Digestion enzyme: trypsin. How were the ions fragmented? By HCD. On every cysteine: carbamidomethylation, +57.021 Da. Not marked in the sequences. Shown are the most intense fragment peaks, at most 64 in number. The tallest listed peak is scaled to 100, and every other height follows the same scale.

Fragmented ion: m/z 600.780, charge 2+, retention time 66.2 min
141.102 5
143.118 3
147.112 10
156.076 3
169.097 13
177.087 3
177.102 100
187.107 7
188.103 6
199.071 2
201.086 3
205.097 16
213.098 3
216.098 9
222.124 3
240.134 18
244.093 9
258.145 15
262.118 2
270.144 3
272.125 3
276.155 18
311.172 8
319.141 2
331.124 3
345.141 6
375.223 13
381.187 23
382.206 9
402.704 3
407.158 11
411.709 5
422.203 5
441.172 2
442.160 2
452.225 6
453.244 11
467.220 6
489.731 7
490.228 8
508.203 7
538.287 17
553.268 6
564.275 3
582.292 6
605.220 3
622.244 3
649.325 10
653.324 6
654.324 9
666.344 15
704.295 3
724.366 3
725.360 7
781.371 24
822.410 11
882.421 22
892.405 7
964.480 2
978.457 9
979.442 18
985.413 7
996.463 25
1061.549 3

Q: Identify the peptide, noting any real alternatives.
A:
1. GFNTDQYVEK (99%)

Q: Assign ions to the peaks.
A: 147.112 is y1; 276.155 is y2; 375.223 is y3; 538.287 is y4; 666.344 is y5; 781.371 is y6; 882.421 is y7; 996.463 is y8; 205.097 is b2; 319.141 is b3; 258.145 is y2-H2O; 649.325 is y5-NH3; 978.457 is y8-H2O; 979.442 is y8-NH3; 489.731 is y8-H2O 2+; 177.102 is a2; 188.103 is int. NT-CO; 216.098 is int. NT; 244.093 is int. DQ; 262.118 is int. FN; 331.124 is int. NTD; 345.141 is int. TDQ; 407.158 is int. DQY; 508.203 is int. TDQY; 490.228 is y8-H2O 2+ isotope

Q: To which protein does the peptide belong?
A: 3-oxoacyl-[acyl-carrier-protein] synthase 2 (fabF, Q6MLJ9, Bdellovibrio bacteriovorus), residues 65 to 74.

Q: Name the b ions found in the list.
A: b2 and b3.

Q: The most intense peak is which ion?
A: m/z 177.102 is identified as a2, representing the first 2 residues (GF), charge 1+, minus CO.